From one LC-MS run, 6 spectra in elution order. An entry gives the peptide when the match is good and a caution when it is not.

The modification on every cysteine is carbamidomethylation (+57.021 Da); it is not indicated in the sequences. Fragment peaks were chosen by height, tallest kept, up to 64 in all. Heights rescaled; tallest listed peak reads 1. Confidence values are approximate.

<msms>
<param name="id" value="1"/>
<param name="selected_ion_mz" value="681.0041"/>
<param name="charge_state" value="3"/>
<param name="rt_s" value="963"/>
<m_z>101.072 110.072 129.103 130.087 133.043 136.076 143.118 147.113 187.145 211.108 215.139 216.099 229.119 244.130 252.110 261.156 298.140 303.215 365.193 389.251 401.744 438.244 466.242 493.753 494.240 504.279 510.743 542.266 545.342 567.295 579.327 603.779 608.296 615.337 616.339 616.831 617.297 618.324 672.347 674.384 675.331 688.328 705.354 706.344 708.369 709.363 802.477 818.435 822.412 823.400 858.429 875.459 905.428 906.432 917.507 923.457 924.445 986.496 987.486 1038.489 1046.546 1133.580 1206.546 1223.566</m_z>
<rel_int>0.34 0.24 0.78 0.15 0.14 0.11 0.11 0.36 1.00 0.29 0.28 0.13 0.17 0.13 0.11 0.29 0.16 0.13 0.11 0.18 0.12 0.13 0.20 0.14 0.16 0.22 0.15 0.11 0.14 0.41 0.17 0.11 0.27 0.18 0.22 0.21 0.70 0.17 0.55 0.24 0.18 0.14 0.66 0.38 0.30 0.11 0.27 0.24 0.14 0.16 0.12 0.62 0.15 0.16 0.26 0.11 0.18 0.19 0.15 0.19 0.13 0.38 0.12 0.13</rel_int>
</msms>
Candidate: TINHLEN(deam)TNQGLSNDKNK (0.55) / TINHLENTN(deam)QGLSNDKNK (0.40)
Positional isomers that this scan does not fully resolve.
Neutral mass: 2039.990 Da
Fragment annotation under the best match: 187.145 a2; 129.103 y1-H2O; 705.354 y6; 875.459 y8; 147.113 y1; 101.072 immonium Q; 708.369 b6; 261.156 y2; 215.139 b2; 110.072 immonium H; 818.435 y7; 504.279 y4; 466.242 b4; 1038.489 b9; 986.496 y9-NH3; 924.445 b8; 675.331 precursor-NH3^3; 389.251 y3; 579.327 b5; 618.324 y5; 823.400 b7; 906.432 b8-H2O; 494.240 int(NHLE); 510.743 b9-H2O^2; 905.428 y16-NH3^2; 130.087 y1-NH3; 688.328 y6-NH3; 493.753 y9-NH3^2; 438.244 a4; 244.130 y2-NH3; 216.099 int(TN); 1223.566 b11; 858.429 y8-NH3; 1206.546 b11-NH3; 252.110 int(NH); 365.193 int(INH); 603.779 b11-NH3^2

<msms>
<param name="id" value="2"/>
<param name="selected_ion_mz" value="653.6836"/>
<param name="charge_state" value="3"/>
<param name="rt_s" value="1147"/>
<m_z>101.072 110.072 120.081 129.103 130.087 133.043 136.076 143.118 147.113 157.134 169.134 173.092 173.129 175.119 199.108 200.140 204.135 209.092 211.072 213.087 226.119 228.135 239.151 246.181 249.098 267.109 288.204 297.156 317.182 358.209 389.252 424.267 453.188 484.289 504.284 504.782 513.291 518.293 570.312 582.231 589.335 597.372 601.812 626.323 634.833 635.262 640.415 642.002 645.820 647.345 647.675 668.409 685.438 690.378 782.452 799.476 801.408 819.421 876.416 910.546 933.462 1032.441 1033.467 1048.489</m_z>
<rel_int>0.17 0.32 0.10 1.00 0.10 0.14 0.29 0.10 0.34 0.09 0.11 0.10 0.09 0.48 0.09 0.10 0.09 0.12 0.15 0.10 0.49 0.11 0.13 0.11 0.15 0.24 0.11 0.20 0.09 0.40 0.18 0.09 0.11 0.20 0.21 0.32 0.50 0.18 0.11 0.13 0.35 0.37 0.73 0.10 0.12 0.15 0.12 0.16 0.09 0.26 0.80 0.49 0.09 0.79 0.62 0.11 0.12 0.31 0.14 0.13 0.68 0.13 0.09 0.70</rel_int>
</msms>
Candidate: VREVLANKDNETAETIR via the M+1 peak (0.99)
Formula: C81H140N26O30; Bonds covered: 13 of 16; Neutral mass: 1958.029 Da (M+1 peak)
Fragment annotation: 647.675 precursor-NH3^3; 690.378 y6; 1048.489 y9; 933.462 y8; 782.452 b7; 513.291 b9^2; 668.409 b6; 175.119 y1; 597.372 b5; 589.335 y5; 504.782 b9-NH3^2; 819.421 y7; 647.345 precursor-H2O^3; 504.284 b9-H2O^2; 484.289 b4; 518.293 y4; 389.252 y3; 239.151 b2-NH3; 910.546 b8; 634.833 b11^2; 801.408 y7-H2O; 640.415 a6; 288.204 y2; 570.312 b10^2; 626.323 b11-NH3^2; 120.081 b2-NH3^2; 173.092 int(TA); 645.820 y11^2

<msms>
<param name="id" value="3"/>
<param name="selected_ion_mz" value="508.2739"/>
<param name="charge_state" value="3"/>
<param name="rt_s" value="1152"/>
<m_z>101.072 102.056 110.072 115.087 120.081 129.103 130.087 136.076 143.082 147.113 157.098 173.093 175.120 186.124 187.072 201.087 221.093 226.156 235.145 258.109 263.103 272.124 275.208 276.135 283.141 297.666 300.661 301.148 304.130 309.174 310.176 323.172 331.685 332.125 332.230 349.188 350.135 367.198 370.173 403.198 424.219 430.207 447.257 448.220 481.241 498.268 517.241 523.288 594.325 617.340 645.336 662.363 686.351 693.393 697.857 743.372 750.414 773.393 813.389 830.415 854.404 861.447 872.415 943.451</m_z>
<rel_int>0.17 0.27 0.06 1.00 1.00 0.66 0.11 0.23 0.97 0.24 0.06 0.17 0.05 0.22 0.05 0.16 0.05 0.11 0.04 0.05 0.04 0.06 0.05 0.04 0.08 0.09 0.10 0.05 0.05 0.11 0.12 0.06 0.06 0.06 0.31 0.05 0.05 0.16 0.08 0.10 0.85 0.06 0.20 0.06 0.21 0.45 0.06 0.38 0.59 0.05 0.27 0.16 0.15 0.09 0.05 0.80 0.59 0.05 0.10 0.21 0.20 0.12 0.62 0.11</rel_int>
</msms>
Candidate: unassigned
Neutral mass: 1521.800 Da

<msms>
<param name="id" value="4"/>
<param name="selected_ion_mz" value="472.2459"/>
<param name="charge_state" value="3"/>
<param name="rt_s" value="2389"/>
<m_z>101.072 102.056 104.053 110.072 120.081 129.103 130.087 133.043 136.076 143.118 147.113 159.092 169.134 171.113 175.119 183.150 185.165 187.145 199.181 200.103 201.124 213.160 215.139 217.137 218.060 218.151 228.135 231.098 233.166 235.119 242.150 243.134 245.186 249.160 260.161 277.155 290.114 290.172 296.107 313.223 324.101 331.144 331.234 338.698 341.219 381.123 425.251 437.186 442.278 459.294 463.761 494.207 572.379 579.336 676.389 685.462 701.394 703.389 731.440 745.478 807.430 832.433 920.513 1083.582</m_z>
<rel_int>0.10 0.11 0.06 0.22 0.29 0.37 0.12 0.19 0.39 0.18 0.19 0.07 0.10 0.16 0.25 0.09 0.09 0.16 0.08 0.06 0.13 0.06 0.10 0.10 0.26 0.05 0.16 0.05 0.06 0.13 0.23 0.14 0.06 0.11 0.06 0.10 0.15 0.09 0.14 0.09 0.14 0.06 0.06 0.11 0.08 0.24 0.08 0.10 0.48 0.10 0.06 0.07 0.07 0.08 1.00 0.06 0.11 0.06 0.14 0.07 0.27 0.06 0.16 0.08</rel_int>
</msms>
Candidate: IGCYLMPHPGLR via the M+1 peak (0.99)
Formula: C63H100N18O15S2; Bonds covered: 8 of 11; Neutral mass: 1413.716 Da (M+1 peak)
Fragment annotation: 676.389 y6; 442.278 y4; 136.076 immonium Y; 807.430 y7; 218.060 int(GC); 175.119 y1; 381.123 int(GCY); 110.072 immonium H; 133.043 immonium C(cam); 143.118 a2; 171.113 b2; 920.513 y8; 296.107 int(CY-CO); 324.101 int(CY); 235.119 int(PH); 249.160 int(YL-CO); 338.698 y6^2; 277.155 int(YL); 437.186 int(CYL); 290.172 y5^2; 1083.582 y9; 579.336 y5; 425.251 y4-NH3; 494.207 b4; 104.053 immonium M; 331.144 b3

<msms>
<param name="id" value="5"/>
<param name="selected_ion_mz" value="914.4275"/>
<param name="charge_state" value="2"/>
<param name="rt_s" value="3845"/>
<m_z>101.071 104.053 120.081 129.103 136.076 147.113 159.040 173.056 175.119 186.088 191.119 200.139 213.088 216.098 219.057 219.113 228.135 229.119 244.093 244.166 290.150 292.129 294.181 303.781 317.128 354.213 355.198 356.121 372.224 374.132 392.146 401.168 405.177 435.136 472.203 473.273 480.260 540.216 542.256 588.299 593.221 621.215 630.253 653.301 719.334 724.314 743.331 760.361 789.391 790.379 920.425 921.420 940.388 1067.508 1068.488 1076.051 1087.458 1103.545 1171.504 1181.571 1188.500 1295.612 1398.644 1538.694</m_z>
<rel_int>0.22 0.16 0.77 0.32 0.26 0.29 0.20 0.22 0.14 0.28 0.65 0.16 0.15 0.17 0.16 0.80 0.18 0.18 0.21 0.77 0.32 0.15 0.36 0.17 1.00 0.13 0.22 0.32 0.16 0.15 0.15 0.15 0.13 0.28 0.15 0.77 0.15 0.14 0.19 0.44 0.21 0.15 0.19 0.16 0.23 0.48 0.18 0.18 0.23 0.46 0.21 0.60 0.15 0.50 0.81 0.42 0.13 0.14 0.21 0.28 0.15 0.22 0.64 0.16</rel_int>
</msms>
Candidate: AFADQNLFMAMN(deam)TQPK (0.99)
Formula: C80H122N20O25S2; Precursor error: +4.0 ppm; Bonds covered: 14 of 15; Neutral mass: 1826.840 Da
Fragment annotation: 1068.488 y9; 219.113 b2; 244.166 y2; 120.081 immonium F; 473.273 y4; 191.119 a2; 921.420 y8; 790.379 y7; 588.299 y5; 129.103 y1-H2O; 290.150 b3; 147.113 y1; 1181.571 y10; 719.334 y6; 101.071 immonium Q; 355.198 y3-NH3; 1295.612 y11; 244.093 int(DQ); 630.253 b6-NH3; 743.331 b7-NH3; 228.135 int(NL); 760.361 b7; 216.098 int(DQ-CO); 200.139 int(NL-CO); 372.224 y3; 104.053 immonium M; 1538.694 y13; 354.213 y3-H2O; 405.177 b4

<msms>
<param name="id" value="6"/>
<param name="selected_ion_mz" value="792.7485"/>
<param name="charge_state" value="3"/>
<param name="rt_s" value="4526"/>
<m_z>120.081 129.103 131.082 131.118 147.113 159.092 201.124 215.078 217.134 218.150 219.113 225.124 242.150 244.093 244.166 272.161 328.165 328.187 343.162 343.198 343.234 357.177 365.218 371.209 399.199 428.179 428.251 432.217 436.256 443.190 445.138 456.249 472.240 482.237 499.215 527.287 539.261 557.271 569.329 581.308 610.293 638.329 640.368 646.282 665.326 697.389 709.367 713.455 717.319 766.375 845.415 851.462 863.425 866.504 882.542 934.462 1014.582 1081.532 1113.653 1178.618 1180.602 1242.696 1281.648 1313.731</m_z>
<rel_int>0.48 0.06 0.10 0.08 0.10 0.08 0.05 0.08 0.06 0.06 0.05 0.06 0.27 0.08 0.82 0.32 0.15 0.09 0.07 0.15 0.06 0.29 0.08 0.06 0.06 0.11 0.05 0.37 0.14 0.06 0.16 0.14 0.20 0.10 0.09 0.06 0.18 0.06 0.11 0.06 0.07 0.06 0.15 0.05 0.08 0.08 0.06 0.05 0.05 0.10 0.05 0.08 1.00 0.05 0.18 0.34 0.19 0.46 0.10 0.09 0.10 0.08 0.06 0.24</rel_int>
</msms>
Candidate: LQDVLAGPGPFTVFAPTNN(deam)AFAK (0.65) / LQDVLAGPGPFTVFAPTN(deam)NAFAK (0.30)
Positional isomers that this scan does not fully resolve.
Neutral mass: 2375.224 Da
Fragment annotation under the best match: 863.425 y8; 120.081 immonium F; 1081.532 y10; 432.217 y8^2; 934.462 y9; 357.177 b3; 242.150 b2; 640.368 b6; 456.249 b4; 436.256 y4; 428.179 int(PTNN(deam)); 569.329 b5; 766.375 y7; 147.113 y1; 1180.602 y11; 499.215 int(PTNN(deam)A); 1178.618 b12-H2O; 328.187 int(DVL); 365.218 y3; 665.326 y6; 697.389 b7; 244.093 int(QD); 851.462 b9; 343.162 int(QDV); 218.150 y2; 129.103 y1-H2O; 225.124 b2-NH3; 1281.648 y12; 201.124 y2-NH3; 646.282 int(PTNN(deam)AF); 428.251 a4; 845.415 y8-H2O; 219.113 int(FA)

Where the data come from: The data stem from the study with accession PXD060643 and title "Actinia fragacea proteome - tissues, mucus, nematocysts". Biological source: Actinia fragacea. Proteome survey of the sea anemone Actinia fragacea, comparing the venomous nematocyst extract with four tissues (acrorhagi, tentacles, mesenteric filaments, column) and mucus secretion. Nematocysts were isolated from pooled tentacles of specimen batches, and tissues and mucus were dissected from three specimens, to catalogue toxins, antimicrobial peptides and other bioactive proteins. Experimental condition: extract: SDT buffer protein extract, trypsin digest. Cleavage enzyme: trypsin. Instrument = Q Exactive HF; fragmentation = HCD.